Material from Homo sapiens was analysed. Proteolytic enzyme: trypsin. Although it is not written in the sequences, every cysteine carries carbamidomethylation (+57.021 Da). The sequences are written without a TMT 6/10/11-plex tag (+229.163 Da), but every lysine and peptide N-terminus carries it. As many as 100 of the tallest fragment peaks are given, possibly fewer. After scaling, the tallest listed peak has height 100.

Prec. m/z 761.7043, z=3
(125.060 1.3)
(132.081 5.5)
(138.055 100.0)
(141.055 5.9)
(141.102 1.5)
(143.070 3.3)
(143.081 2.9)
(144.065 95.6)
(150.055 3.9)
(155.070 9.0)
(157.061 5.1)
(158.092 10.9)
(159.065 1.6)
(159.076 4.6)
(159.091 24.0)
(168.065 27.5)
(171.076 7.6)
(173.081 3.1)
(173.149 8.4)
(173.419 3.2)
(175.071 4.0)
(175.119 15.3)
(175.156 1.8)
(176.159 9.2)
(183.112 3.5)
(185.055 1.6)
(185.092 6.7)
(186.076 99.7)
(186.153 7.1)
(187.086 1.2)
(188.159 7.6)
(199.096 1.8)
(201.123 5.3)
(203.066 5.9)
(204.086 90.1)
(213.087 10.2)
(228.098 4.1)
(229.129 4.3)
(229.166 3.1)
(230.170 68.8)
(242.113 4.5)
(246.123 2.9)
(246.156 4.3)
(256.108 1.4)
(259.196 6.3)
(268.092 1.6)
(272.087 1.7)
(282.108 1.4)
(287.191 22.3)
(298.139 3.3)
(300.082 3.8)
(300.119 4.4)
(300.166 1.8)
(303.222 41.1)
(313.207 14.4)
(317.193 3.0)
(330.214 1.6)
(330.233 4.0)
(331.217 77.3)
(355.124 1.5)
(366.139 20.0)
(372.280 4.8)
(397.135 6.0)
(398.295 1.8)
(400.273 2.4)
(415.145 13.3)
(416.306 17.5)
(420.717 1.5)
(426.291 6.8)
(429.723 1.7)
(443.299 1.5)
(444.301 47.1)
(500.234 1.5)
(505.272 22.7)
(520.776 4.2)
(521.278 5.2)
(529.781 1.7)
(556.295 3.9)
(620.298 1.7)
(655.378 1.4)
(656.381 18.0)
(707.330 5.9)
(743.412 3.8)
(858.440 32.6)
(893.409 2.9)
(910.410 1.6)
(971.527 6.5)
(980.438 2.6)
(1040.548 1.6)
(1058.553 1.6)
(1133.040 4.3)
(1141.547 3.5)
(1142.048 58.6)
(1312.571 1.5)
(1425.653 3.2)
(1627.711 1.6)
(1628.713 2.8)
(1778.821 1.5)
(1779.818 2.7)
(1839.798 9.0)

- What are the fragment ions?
  175.119 y1 +R
246.156 y2 +A
317.193 y3 +A
505.272 y5 +ST
620.298 y6 +D
707.330 y7 +S
893.409 y8 +W
980.438 y9 +S
1312.571 y13
1425.653 y14 +I
1627.711 y16 +SD
1839.798 y18 +PD
331.217 b1 +T
444.301 b2 +I
656.381 b4 +PD
743.412 b5 +S
858.440 b6 +D
971.527 b7 +I
1058.553 b8 +S
1778.821 b15
158.092 y1-NH3
229.129 y2-NH3
300.166 y3-NH3
426.291 b2-H2O
1040.548 b8-H2O
303.222 a1
416.306 a2
1142.048 p^2
282.108 int PDS-H2O
300.119 int PDS
415.145 int PDSD
159.091 W immonium
230.170 cleaved tag
1628.713 y16 13C
1779.818 b15 13C

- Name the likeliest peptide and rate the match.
  TIPDSDISASSSWSDSTAAR, secure, 99%